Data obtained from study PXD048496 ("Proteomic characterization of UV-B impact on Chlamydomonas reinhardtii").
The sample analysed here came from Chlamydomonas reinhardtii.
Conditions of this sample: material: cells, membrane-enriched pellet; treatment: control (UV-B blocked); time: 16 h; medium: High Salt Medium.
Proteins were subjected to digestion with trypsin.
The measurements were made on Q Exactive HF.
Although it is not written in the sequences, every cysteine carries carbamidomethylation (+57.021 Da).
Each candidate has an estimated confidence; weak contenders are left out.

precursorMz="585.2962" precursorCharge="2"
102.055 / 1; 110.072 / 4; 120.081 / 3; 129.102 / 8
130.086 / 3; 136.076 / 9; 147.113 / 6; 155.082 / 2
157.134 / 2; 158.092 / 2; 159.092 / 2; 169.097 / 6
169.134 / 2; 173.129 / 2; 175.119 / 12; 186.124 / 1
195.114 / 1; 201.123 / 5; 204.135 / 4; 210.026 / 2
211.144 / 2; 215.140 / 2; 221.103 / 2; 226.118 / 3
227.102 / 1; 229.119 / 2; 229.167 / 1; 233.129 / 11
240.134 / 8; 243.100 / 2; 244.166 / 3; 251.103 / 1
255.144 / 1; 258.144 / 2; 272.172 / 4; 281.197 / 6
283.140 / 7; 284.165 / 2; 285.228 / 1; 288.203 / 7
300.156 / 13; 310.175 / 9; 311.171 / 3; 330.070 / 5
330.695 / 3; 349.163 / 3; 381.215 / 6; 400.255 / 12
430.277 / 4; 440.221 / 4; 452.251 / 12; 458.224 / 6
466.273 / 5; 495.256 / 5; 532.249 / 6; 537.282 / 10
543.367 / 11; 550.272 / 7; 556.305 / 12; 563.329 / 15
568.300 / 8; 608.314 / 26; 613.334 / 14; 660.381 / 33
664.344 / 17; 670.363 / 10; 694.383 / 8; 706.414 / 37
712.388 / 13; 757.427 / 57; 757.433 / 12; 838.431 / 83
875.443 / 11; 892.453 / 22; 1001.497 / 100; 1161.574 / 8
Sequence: APYGSLEAAYK
How sure: very strong
Lower-ranked matches: none
Calculated monoisotopic mass: 1168.5764 Da
Share of listed intensity explained: 35%
Order taken from the database: A1-P2, G4-S5, L6-E7
Peak labels: 102.055 imm E, 129.102 y1-H2O, 130.086 y1-NH3, 136.076 imm Y, 147.113 y1, 169.097 b2, 240.134 int GSL-H2O, 258.144 int GSL, 310.175 y2, 381.215 y3, 452.251 y4, 694.383 y6, 838.431 y8, 1001.497 y9